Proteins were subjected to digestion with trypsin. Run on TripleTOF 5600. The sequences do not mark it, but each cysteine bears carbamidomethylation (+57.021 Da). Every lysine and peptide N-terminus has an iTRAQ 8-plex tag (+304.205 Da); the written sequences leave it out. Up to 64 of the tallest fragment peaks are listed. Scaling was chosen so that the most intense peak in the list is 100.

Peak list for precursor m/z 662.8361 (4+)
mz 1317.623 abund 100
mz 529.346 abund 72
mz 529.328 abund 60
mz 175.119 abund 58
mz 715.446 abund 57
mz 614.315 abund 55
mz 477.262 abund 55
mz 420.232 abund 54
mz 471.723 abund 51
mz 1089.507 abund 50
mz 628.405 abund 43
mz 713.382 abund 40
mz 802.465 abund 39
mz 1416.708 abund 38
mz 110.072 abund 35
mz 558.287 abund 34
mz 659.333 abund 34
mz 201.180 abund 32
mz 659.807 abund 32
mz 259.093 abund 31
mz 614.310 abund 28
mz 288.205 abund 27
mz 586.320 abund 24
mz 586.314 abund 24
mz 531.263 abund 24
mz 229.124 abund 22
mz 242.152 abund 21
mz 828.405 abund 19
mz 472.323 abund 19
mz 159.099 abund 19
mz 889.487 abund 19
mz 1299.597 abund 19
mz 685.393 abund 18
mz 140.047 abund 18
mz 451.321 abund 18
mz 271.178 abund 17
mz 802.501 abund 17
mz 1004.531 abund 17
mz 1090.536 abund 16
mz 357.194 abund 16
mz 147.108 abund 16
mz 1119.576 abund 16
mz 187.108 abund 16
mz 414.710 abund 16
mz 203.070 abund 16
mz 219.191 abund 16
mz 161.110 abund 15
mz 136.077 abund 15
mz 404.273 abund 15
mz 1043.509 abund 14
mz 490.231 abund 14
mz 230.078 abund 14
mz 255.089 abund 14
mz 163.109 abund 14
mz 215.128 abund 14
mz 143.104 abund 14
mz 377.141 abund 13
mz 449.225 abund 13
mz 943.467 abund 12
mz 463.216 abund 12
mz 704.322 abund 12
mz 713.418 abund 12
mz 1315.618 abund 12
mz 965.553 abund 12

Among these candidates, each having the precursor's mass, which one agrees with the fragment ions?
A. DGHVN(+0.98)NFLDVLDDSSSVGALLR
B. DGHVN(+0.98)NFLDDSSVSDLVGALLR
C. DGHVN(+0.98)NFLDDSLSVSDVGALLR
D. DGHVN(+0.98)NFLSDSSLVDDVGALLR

Answer: A, DGHVN(+0.98)NFLDVLDDSSSVGALLR. Looking at matched b and y ions, we get 20 for A, 15 for B, 15 for C and 13 for D.

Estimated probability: 90%
Could also be: DGHVNN(+0.98)FLDVLDDSSSVGALLR, 5%
What each peak is (top candidate): 175.119: y1 | 288.205: y2 | 472.323: y4 | 529.346: y5 | 628.405: y6 | 715.446: y7 | 802.465: y8 | 1004.531: y10 | 1119.576: y11 | 420.232: b1 | 477.262: b2 | 614.315: b3 | 713.382: b4 | 357.194: b4²⁺ | 828.405: b5 | 414.710: b5²⁺ | 1089.507: b7 | 1317.623: b9 | 659.333: b9²⁺ | 1416.708: b10 | 271.178: y2-NH3 | 463.216: b6-NH3²⁺ | 586.320: a3 | 685.393: a4 | 187.108: internal SV | 230.078: internal N(+0.98)N | 377.141: internal N(+0.98)NF | 490.231: internal N(+0.98)NFL | 110.072: imm(H)